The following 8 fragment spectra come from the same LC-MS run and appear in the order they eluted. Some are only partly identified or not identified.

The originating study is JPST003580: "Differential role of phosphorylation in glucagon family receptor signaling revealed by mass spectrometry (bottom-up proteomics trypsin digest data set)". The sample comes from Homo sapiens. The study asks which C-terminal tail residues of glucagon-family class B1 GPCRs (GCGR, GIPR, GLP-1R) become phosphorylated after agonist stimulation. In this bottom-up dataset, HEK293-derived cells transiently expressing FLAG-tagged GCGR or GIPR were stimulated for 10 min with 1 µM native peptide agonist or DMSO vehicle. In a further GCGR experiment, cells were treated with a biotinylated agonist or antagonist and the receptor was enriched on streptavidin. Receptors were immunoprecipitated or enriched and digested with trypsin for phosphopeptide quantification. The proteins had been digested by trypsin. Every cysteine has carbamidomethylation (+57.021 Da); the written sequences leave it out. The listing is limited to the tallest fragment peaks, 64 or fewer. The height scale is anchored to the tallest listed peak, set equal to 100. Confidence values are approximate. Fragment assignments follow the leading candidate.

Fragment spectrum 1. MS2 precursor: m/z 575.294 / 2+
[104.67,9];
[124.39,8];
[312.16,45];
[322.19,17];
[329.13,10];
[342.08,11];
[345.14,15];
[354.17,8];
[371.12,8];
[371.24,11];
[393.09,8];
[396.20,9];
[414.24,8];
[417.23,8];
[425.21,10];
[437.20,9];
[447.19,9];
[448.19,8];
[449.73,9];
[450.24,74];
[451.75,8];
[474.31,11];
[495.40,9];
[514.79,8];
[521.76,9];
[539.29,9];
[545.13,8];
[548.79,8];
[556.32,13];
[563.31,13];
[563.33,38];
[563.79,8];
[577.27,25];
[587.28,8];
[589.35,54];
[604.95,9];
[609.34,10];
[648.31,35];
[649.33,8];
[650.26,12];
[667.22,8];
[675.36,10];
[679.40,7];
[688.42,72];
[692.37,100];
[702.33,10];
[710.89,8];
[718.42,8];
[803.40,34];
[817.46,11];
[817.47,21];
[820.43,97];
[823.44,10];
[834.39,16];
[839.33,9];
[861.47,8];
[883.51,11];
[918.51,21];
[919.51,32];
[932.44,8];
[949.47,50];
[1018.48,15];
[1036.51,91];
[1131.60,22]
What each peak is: 312.16 [b3-H2O]; 322.19 [y2]; 345.14 [int. SEQ]; 450.24 [y3]; 563.33 [y4]; 587.28 [b5]; 675.36 [y5-NH3]; 692.37 [y5]; 803.40 [y6-NH3]; 820.43 [y6]; 932.44 [y7-NH3]; 949.47 [y7]; 1018.48 [y8-H2O]; 1036.51 [y8]
Peptide call: LSEQELQFR
Confidence: 0.99
Molecular formula: C50H80N14O17
Protein: MICOS complex subunit MIC60 (IMMT, Q16891)
Position in protein: 517-525
Taxon: Homo sapiens

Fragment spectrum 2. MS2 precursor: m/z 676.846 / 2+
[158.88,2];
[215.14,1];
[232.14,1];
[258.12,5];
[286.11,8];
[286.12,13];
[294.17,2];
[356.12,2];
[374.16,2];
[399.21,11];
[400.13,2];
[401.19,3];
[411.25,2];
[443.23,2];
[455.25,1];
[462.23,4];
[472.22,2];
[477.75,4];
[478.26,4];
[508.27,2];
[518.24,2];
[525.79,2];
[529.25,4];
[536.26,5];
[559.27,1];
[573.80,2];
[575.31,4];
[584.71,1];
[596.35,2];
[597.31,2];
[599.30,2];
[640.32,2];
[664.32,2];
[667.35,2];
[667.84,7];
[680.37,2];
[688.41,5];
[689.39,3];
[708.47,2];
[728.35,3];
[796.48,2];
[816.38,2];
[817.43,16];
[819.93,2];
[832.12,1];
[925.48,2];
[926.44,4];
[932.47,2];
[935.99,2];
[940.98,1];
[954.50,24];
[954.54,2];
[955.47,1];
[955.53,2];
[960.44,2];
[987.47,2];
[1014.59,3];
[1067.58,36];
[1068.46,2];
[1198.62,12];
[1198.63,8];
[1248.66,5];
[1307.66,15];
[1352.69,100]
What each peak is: 232.14 [y2]; 399.21 [b5]; 443.23 [y4]; 477.75 [y10^2]; 478.26 [y10^2 iso1]; 597.31 [y6]; 667.84 [precursor-H2O^2]; 954.50 [y10]; 1352.69 [precursor]
Peptide call: GARGGRSGGGPPNGR
Confidence: 0.85
Molecular formula: C52H89N25O18
Protein: Serine/threonine-protein phosphatase 1 regulatory subunit 10 (PPP1R10, Q96QC0)
Position in protein: 724-738
Taxon: Homo sapiens

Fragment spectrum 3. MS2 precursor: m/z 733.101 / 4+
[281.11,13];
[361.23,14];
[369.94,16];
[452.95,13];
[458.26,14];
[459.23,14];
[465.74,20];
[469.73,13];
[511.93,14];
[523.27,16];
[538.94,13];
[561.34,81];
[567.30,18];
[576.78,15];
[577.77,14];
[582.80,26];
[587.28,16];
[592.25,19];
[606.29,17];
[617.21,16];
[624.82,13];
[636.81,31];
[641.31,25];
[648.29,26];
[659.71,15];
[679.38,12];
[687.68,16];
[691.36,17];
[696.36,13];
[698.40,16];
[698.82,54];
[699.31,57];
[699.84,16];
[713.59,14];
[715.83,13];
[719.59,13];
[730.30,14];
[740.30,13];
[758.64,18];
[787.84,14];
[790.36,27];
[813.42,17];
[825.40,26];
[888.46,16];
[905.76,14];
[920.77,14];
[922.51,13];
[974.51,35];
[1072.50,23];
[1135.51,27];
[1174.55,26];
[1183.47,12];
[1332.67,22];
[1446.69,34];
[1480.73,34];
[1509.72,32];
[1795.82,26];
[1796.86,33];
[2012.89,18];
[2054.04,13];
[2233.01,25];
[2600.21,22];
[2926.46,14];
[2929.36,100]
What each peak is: 511.93 [y13^3]; 561.34 [y5]; 577.77 [y10-H2O^2]; 641.31 [b11^2]; 679.38 [b6]; 698.40 [y6]; 698.82 [b12^2]; 699.31 [b12^2 iso1]; 790.36 [b20^3]; 813.42 [y7]; 905.76 [y23^3]; 974.51 [b9]; 1509.72 [b13]; 1795.82 [y15]; 2012.89 [y17]; 2233.01 [y19-H2O]; 2600.21 [y22]
Peptide call: TLDHVLTHGCFDIFTTEEDHPFAVK
Confidence: 0.99
Molecular formula: C132H193N33O41S
Protein: Tubulin-specific chaperone D (TBCD, Q9BTW9)
Position in protein: 1046-1070
Taxon: Homo sapiens

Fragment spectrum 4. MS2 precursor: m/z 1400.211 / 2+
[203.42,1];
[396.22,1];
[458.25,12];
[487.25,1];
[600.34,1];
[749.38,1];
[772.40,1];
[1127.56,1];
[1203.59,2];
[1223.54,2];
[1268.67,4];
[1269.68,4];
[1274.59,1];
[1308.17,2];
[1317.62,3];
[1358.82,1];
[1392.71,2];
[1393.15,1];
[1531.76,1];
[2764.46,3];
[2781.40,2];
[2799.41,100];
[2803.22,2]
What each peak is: 458.25 [y3]; 487.25 [b5]; 600.34 [b6]; 772.40 [y6]; 1127.56 [b12-H2O]; 1268.67 [y11]; 1269.68 [y11 iso1]; 1317.62 [b14]; 1531.76 [b16]; 2799.41 [precursor]
Peptide call: SVVNSITGSSNVGDTLPTGQLSNIPWR
Confidence: 0.60

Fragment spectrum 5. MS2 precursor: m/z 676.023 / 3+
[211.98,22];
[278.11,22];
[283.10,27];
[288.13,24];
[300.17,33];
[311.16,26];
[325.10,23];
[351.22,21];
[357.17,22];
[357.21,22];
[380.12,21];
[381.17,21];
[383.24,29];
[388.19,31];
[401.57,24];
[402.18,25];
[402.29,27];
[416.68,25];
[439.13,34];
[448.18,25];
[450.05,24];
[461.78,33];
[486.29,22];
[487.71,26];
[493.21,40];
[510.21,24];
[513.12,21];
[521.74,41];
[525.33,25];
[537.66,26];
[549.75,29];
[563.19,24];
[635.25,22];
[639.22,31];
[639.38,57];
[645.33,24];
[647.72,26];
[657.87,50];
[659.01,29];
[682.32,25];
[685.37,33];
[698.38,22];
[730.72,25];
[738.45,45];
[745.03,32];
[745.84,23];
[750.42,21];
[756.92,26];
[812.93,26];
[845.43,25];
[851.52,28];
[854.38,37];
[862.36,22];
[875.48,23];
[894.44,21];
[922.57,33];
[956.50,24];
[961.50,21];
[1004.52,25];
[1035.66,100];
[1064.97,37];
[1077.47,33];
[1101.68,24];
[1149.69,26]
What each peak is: 283.10 [b3-NH3]; 461.78 [y8^2]; 639.38 [y5]; 738.45 [y6]; 851.52 [y7]; 922.57 [y8]; 956.50 [y16^2]; 1035.66 [y9]; 1149.69 [y10]
Peptide call: NNADLWYNLAIVHIELK
Confidence: 0.90
Molecular formula: C94H144N24O26
Protein: Protein O-mannosyl-transferase TMTC3 (TMTC3, Q6ZXV5)
Position in protein: 595-611
Taxon: Homo sapiens

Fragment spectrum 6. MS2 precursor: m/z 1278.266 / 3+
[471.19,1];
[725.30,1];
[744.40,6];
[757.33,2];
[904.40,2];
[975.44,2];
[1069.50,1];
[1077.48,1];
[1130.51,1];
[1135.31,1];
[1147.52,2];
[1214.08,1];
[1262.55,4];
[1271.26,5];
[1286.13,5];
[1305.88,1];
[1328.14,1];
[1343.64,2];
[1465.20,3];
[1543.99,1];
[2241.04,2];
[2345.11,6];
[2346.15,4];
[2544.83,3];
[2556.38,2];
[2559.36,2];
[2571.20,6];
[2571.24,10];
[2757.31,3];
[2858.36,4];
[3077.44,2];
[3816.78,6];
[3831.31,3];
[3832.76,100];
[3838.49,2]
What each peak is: 744.40 [y6]; 757.33 [b7]; 904.40 [b8]; 975.44 [b9]; 1130.51 [b11-NH3]; 1147.52 [b11]; 1262.55 [b12]; 1286.13 [y22^2]; 1343.64 [y23^2]; 1465.20 [y26^2]; 2345.11 [y20]; 2571.24 [y22]; 2757.31 [y24]; 2858.36 [y25]; 3832.76 [precursor]
Peptide call: EIEDAAQFATADPEPPLEELGYHIYSSDPPFEVR
Confidence: 0.60

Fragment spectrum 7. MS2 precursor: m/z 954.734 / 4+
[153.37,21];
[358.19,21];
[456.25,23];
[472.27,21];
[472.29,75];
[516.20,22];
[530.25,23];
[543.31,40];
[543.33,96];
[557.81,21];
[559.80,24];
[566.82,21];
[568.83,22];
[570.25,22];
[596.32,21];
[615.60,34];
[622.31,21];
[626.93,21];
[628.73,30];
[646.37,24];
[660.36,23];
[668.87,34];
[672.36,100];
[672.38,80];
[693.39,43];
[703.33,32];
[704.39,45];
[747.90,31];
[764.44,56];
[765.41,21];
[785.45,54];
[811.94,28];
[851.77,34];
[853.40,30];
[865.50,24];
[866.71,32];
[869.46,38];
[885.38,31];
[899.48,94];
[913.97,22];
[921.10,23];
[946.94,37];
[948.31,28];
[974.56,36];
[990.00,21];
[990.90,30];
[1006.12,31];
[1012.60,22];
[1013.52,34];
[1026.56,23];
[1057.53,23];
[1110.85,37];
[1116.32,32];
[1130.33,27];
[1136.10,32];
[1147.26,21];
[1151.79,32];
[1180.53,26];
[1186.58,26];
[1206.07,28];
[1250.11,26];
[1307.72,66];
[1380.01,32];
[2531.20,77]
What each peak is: 472.29 [y4]; 543.33 [y5]; 557.81 [b11-H2O^2]; 566.82 [b11^2]; 668.87 [b13^2]; 672.36 [y6]; 693.39 [b6]; 704.39 [b14^2]; 747.90 [b15^2]; 764.44 [b7]; 785.45 [y7]; 899.48 [y8]; 974.56 [b9]
Peptide call: LLISHEAPLTGGFASEISSTVQEECFLNLEAPISR
Confidence: 0.90
Molecular formula: C168H267N43O56S
Protein: 2-oxoisovalerate dehydrogenase subunit beta, mitochondrial (BCKDHB, P21953)
Position in protein: 325-359
Taxon: Homo sapiens

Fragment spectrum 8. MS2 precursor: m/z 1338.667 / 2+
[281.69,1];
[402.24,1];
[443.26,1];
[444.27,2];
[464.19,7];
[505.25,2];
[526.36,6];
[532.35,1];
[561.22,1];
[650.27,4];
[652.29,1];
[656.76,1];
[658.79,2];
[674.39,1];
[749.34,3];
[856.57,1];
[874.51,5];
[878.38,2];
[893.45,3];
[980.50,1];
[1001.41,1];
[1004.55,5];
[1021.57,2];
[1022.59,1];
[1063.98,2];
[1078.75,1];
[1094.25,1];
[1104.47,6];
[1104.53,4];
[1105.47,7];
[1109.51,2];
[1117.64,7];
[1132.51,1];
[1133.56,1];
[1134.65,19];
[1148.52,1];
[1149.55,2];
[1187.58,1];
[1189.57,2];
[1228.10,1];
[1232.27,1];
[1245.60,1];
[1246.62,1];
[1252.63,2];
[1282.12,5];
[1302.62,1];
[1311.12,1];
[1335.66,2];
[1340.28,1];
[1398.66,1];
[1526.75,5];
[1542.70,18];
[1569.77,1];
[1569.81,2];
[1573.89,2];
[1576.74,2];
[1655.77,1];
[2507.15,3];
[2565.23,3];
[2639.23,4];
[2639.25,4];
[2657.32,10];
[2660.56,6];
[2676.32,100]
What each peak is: 464.19 [y3]; 526.36 [b5]; 650.27 [y4]; 749.34 [y5]; 874.51 [b8]; 878.38 [y6]; 1004.55 [b9-NH3]; 1021.57 [b9]; 1104.47 [y8]; 1105.47 [y8 iso1]; 1117.64 [b10-NH3]; 1134.65 [b10]; 1282.12 [y21^2]; 1542.70 [y12]; 1655.77 [y13]; 2676.32 [precursor]
Peptide call: LVSLIFNSFLPVNQPEEVWCER
Confidence: 0.90
Molecular formula: C123H186N30O35S
Protein: Condensin-2 complex subunit G2 (NCAPG2, Q86XI2)
Position in protein: 518-539
Taxon: Homo sapiens